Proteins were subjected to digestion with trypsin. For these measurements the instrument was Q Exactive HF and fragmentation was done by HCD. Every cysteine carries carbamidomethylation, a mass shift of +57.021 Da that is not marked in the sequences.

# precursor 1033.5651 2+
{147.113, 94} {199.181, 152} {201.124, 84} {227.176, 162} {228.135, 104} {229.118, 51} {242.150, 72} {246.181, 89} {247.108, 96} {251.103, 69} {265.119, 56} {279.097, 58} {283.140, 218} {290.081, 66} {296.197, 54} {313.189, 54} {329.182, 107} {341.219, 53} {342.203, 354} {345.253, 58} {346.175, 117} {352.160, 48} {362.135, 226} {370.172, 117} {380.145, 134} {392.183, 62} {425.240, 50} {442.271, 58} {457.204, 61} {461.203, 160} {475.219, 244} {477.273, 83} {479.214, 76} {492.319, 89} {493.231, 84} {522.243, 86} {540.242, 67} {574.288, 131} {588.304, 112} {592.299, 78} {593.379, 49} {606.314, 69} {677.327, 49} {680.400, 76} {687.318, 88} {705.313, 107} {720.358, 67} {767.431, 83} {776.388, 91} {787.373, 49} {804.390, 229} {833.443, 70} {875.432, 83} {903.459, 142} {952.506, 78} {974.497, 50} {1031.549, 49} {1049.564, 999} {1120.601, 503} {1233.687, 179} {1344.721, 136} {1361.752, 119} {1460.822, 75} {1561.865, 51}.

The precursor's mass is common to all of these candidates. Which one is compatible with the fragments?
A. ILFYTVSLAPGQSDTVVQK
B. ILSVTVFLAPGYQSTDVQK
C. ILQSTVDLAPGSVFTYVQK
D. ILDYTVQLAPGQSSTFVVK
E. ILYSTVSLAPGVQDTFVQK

D: ILDYTVQLAPGQSSTFVVK. Number of matched b and y ions: 2 for A, 2 for B, 3 for C, 17 for D and 3 for E.

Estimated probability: 99%
Marked peaks: 147.113: y1; 246.181: y2; 345.253: y3; 492.319: y4; 680.400: y6; 767.431: y7; 952.506: y9; 1049.564: y10; 1120.601: y11; 1233.687: y12; 1361.752: y13; 1460.822: y14; 1561.865: y15; 227.176: b2; 342.203: b3; 606.314: b5; 833.443: b7; 1031.549: y10-H2O; 1344.721: y13-NH3; 588.304: b5-H2O; 199.181: a2; 201.124: int TV; 228.135: int VQ; 229.118: int LD; 242.150: int QL; 247.108: int YT-H2O; 251.103: int DY-CO; 265.119: int YT; 279.097: int DY; 283.140: int PGQ; 313.189: int QLA; 329.182: int TVQ; 341.219: int VQL; 362.135: int DYT-H2O; 370.172: int PGQS; 380.145: int DYT; 392.183: int LDY; 457.204: int PGQSS; 479.214: int DYTV; 493.231: int LDYT